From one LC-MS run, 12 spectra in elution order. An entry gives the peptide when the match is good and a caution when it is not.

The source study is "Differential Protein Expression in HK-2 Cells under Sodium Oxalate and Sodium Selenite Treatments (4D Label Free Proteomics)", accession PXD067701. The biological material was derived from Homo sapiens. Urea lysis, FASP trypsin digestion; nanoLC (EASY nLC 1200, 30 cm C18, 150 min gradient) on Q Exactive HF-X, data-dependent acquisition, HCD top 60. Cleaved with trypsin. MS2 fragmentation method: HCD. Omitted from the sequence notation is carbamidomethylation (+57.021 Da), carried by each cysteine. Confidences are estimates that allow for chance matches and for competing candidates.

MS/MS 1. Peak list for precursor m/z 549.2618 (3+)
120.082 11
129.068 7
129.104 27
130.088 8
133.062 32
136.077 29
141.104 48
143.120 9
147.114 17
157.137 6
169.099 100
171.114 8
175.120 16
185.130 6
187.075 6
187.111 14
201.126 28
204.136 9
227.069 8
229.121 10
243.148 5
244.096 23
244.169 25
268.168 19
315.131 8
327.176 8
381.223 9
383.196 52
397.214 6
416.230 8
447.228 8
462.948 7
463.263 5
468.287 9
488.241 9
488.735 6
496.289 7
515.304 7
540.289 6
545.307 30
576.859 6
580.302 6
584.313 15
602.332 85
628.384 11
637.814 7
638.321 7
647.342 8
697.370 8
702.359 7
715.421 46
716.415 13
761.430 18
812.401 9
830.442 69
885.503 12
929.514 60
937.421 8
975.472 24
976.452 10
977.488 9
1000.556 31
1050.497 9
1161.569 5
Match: DQGADAIYDHINEGK (90%)
Mods: none | Precursor error: +15.5 ppm | Cleavage: one end was not made by the enzyme
Fragment matches:
  147.114 y1
  204.136 y2
  447.228 y4
  697.370 y6
  812.401 y7
  975.472 y8
  488.241 y8++
  580.302 y10++
  637.814 y11++
  244.096 b2
  129.104 y1-H2O
  130.088 y1-NH3
  187.111 y2-NH3
  227.069 b2-NH3
  136.077 Y immonium
  638.321 y11++ isotope

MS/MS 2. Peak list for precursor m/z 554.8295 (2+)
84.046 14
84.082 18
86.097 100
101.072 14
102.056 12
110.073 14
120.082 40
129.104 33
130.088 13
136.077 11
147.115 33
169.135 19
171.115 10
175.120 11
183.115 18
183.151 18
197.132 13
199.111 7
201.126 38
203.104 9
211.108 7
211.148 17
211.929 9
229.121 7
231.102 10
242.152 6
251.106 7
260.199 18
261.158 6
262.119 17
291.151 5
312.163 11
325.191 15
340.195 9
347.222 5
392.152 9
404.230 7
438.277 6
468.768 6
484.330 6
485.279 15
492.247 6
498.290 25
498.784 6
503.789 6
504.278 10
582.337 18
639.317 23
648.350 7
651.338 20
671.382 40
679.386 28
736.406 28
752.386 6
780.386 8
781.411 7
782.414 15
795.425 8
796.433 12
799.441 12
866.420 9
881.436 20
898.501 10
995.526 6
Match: LPVQPENALK (99%)
Mods: none | Precursor error: +14.1 ppm | Cleavage: one end was not made by the enzyme
Fragment matches:
  147.115 y1
  260.199 y2
  671.382 y6
  799.441 y7
  898.501 y8
  498.290 y9++
  211.148 b2
  438.277 b4
  129.104 y1-H2O
  130.088 y1-NH3
  782.414 y7-NH3
  183.151 a2
  325.191 internal PVQ
  84.046 E-H2O immonium
  84.082 K-NH3 immonium
  86.097 L/I immonium
  101.072 Q immonium
  102.056 E immonium

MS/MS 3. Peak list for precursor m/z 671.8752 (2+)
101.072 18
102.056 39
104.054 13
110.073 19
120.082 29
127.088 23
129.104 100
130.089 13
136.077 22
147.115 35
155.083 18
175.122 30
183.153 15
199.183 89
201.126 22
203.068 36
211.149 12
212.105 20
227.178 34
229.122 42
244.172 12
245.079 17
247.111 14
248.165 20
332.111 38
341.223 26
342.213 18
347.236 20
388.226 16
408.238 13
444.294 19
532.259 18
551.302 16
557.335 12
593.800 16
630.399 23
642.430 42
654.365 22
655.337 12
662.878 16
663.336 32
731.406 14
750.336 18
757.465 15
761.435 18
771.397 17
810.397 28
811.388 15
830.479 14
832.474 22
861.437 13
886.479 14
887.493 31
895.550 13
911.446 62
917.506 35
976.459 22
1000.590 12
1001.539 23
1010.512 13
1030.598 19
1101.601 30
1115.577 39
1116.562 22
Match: GPGTLSVTIEGPSK (90%)
Mods: none | Precursor error: +16.3 ppm | Cleavage: one end was not made by the enzyme
Fragment matches:
  147.115 y1
  388.226 y4
  731.406 y7
  830.479 y8
  917.506 y9
  1030.598 y10
  155.083 b2
  212.105 b3
  129.104 y1-H2O
  130.089 y1-NH3
  408.238 b5-H2O
  127.088 a2
  662.878 prec-H2O++
  102.056 E immonium
Probable co-eluting peptide: LLNDEDPVVVTK (2+), giving b2 227.178, y2 248.165, b3 341.223, y3 347.236, y6 642.430, y10 1115.577

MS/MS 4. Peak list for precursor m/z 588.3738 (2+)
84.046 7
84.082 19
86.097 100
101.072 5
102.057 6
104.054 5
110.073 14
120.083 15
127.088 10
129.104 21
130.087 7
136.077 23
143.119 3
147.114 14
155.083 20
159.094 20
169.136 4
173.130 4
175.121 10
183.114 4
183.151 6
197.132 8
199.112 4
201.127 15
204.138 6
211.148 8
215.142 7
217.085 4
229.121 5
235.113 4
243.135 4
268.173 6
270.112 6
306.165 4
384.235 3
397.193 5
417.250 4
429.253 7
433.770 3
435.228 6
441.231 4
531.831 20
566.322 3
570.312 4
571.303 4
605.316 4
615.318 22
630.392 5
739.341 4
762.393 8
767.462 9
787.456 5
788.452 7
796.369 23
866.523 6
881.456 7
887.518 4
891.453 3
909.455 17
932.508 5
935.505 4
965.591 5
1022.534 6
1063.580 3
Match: IPVVHQLLTR (85%); something unlisted (15%)
Mods: none | Precursor error: +12.3 ppm | Cleavage: one end was not made by the enzyme
Fragment matches:
  175.121 y1
  630.392 y5
  767.462 y6
  384.235 y6++
  866.523 y7
  433.770 y7++
  965.591 y8
  531.831 y9++
  211.148 b2
  183.151 a2
  84.046 Q-NH3 immonium
  86.097 L/I immonium
  101.072 Q immonium
  110.073 H immonium

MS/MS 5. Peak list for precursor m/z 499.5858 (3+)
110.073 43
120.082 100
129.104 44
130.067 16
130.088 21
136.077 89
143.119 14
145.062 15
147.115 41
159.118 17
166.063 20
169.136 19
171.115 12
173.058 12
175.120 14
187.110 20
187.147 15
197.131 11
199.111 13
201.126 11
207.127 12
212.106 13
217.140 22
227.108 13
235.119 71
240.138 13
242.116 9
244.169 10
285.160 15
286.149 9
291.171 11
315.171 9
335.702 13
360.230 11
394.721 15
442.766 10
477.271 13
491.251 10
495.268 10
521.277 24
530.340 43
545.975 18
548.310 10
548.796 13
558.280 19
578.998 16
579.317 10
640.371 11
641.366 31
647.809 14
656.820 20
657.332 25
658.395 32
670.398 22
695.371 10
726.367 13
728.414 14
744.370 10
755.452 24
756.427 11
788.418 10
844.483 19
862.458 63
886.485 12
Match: DGLDPHPMLPNYK (45%); something unlisted (55%)
Fragment matches:
  147.115 y1
  521.277 y4
  862.458 y7
  173.058 b2
  129.104 y1-H2O
  130.088 y1-NH3
  145.062 a2
  110.073 H immonium
  136.077 Y immonium

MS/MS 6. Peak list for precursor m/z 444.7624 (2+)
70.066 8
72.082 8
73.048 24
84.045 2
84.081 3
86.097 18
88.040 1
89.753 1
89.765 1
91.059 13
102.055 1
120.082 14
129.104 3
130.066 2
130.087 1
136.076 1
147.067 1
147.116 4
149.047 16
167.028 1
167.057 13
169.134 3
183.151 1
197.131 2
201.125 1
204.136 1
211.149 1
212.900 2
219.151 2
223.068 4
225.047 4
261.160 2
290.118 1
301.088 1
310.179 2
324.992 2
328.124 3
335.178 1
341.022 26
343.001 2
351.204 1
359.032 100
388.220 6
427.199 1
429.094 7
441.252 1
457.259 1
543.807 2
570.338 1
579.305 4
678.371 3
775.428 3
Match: IPVMLMGK (95%)
Mods: none | Precursor error: +14.6 ppm | Cleavage: one end was not made by the enzyme
Fragment matches:
  147.116 y1
  204.136 y2
  335.178 y3
  579.305 y5
  678.371 y6
  775.428 y7
  388.220 y7++
  211.149 b2
  441.252 b4
  129.104 y1-H2O
  130.087 y1-NH3
  183.151 a2
  70.066 P immonium
  72.082 V immonium
  84.081 K-NH3 immonium
  86.097 L/I immonium

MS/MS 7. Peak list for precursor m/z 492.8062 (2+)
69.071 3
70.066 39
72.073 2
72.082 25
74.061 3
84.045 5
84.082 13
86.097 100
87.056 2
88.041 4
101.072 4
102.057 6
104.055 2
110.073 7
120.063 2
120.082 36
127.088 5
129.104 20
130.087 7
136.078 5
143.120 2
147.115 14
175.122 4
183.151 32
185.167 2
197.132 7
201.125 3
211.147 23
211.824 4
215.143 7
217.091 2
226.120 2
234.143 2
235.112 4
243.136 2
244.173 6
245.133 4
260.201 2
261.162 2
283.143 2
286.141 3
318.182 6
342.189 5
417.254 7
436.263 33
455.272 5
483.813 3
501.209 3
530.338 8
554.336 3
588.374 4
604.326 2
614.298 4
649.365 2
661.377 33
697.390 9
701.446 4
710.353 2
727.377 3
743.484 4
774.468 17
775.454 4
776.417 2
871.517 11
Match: IPIMLVGNK (99%)
Mods: none | Precursor error: +14.3 ppm | Cleavage: one end was not made by the enzyme
Fragment matches:
  147.115 y1
  261.162 y2
  318.182 y3
  417.254 y4
  530.338 y5
  661.377 y6
  774.468 y7
  871.517 y8
  436.263 y8++
  211.147 b2
  455.272 b4
  129.104 y1-H2O
  130.087 y1-NH3
  183.151 a2
  245.133 internal IM
  342.189 internal PIM
  70.066 P immonium
  72.082 V immonium
  84.082 K-NH3 immonium
  86.097 L/I immonium
  87.056 N immonium
  104.055 M immonium

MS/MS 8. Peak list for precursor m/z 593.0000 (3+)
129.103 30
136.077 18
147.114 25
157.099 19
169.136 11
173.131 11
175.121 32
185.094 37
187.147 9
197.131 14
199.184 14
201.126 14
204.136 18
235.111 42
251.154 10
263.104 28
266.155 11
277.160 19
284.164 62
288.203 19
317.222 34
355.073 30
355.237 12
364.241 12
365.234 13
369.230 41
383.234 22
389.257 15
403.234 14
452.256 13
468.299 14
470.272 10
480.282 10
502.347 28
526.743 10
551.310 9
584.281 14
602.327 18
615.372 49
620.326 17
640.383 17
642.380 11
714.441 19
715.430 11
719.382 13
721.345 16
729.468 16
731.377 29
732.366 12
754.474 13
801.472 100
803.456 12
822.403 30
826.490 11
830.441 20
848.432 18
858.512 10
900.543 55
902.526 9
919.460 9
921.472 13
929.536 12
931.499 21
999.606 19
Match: HPNITGVEAENLLLTR (85%); something unlisted (15%)
Mods: none | Precursor error: +14.2 ppm | Cleavage: one end was not made by the enzyme
Fragment matches:
  175.121 y1
  389.257 y3
  502.347 y4
  729.468 y6
  365.234 y6++
  858.512 y7
  929.536 y8
  620.326 b6
  719.382 b7
  848.432 b8
  919.460 b9

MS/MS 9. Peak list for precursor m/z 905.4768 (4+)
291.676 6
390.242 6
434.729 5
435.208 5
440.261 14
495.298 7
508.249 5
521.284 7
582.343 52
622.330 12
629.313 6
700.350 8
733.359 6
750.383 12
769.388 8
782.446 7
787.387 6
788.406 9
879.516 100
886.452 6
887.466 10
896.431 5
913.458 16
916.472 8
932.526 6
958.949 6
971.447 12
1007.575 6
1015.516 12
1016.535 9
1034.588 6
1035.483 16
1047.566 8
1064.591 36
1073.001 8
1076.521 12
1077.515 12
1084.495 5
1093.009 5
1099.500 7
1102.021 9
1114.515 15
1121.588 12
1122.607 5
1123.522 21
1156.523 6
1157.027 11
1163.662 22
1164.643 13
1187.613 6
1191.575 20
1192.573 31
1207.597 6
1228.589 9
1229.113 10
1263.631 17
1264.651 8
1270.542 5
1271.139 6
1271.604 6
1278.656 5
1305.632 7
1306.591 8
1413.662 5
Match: HTFSGVASVESSSGEAFHVGK[Carbamyl]TPIVGQPSIPGGPVR (35%); something unlisted (65%)
Fragment matches:
  582.343 y6
  291.676 y6++
  782.446 y8
  879.516 y9
  440.261 y9++
  1007.575 y10
  1064.591 y11
  1163.662 y12
  629.313 b6
  700.350 b7
  787.387 b8
  886.452 b9
  508.249 b10++
  958.949 b19++
  1073.001 b21++
  1123.522 b22++
  1228.589 b24++
  1047.566 y11-NH3
  1034.588 y20-H2O++
  434.729 b9-H2O++
  1084.495 b11-H2O
  1114.515 b22-H2O++
  495.298 internal PIVGQ

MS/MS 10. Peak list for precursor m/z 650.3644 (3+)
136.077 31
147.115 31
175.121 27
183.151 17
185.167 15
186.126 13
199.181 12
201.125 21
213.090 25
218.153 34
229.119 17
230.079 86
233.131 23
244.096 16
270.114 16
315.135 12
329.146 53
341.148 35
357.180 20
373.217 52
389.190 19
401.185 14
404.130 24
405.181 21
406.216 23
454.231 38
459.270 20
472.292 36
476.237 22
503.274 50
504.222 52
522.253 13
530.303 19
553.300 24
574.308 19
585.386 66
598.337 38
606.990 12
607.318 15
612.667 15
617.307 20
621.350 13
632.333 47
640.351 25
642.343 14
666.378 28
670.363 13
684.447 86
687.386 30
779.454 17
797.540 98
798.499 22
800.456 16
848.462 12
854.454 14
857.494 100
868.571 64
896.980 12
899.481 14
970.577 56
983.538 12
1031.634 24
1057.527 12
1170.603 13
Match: IPDQLVILDMK[Carbamyl]HGVEAK (75%); something unlisted (25%)
Fragment matches:
  147.115 y1
  218.153 y2
  503.274 y5
  640.351 y6
  1057.527 y9
  1170.603 y10
  642.343 y11++
  612.667 y16+++
  454.231 b4
  666.378 b6
  779.454 b7
  201.125 y2-NH3
  183.151 a2

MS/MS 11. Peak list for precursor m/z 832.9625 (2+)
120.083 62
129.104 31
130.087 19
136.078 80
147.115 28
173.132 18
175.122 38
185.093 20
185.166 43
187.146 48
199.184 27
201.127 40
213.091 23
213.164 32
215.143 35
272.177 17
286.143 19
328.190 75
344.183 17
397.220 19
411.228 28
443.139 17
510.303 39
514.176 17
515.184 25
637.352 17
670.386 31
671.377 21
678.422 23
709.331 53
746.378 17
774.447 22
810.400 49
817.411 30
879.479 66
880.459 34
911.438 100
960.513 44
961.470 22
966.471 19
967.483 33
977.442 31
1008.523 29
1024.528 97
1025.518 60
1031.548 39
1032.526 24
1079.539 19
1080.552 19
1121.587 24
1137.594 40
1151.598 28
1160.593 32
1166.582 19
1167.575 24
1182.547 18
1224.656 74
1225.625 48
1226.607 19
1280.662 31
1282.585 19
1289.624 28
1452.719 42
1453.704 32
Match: IVDISILTTGMSATSR (90%)
Mods: none | Precursor error: +17.4 ppm | Cleavage: one end was not made by the enzyme
Fragment matches:
  175.122 y1
  709.331 y7
  810.400 y8
  911.438 y9
  1024.528 y10
  1137.594 y11
  1224.656 y12
  1452.719 y14
  213.164 b2
  328.190 b3
  510.303 b5-H2O
  185.166 a2

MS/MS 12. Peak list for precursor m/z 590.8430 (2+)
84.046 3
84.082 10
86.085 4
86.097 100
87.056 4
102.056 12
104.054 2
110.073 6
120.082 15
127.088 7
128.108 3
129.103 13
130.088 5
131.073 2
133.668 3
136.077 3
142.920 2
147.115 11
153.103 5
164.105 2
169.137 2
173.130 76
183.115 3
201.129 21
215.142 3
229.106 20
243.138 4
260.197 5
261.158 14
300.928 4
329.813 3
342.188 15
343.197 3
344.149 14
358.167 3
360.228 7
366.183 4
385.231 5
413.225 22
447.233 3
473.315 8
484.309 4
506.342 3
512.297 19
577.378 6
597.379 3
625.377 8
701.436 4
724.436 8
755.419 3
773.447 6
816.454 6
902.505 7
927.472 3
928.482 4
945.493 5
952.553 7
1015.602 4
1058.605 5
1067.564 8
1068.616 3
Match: IDDLFAFVIK (95%)
Mods: none | Precursor error: +14.8 ppm | Cleavage: one end was not made by the enzyme
Fragment matches:
  147.115 y1
  260.197 y2
  506.342 y4
  577.378 y5
  724.436 y6
  952.553 y8
  1067.564 y9
  344.149 b3
  129.103 y1-H2O
  130.088 y1-NH3
  360.228 internal FVI
  366.183 internal FAF
  84.082 K-NH3 immonium
  86.097 L/I immonium
  120.082 F immonium